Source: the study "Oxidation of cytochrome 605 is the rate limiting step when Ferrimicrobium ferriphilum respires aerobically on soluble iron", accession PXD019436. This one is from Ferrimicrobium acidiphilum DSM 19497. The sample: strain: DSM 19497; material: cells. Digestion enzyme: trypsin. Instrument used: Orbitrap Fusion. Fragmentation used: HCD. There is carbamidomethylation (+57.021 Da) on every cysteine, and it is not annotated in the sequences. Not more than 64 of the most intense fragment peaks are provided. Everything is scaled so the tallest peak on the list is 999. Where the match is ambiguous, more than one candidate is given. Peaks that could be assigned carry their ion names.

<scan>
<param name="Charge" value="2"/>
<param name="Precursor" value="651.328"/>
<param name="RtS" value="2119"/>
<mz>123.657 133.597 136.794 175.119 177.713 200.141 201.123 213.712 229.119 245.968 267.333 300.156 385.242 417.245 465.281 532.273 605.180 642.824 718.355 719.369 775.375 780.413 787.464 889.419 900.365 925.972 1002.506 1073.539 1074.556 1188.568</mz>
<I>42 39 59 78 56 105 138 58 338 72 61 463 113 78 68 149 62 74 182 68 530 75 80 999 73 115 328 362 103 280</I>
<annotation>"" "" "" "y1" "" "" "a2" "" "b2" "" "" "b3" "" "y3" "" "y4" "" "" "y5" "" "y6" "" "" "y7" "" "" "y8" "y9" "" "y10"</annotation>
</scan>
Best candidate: IDALNGWDLER, probability 99%
Formula: C57H88N16O19
Calculated monoisotopic mass: 1300.6412 Da
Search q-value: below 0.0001
Protein match: Energy-dependent translational throttle protein EttA (ettA, A0A0D8FU70)
Organism: Ferrimicrobium acidiphilum
Observed mass: 1300.641 Da